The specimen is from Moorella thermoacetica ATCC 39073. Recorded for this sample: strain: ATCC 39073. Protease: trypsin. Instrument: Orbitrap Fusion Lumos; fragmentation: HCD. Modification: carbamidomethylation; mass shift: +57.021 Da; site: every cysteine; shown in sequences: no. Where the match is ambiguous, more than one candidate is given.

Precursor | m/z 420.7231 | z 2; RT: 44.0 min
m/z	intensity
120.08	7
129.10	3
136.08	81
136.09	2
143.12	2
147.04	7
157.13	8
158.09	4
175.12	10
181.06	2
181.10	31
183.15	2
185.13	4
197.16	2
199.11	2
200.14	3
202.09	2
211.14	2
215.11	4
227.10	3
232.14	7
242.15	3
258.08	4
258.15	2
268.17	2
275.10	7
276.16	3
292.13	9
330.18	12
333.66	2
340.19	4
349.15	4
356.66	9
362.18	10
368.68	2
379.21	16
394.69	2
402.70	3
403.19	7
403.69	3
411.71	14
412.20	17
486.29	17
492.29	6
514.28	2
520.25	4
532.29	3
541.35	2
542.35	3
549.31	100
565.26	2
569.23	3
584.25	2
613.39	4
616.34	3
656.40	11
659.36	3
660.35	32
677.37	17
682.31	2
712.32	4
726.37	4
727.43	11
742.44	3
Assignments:
  549.31 y5
  136.08 imm Y
  660.35 y6-NH3
  677.37 y6
  379.21 y3
  362.18 y3-NH3
  175.12 y1
  292.13 b2
  120.08 imm F
  232.14 y2
  275.10 b2-NH3
  492.29 y4
  215.11 y2-NH3
  158.09 y1-NH3
  349.15 b3
  532.29 y5-NH3
Putative peptide: YQGIFGR
Conf.: very high, 99%
Could also be: none close
Modified residues: none
Molecular formula: C39H57N11O10
Calculated mass: 839.4290 Da
Precursor error: +3.2 ppm
Matched intensity: 57%
Precursor neutral mass: 839.432 Da
Probable co-eluting peptide: LAGLPLEK (2+), giving b2 185.13, b3 242.15, y2 276.16, y4 486.29, y6 656.40, y7 727.43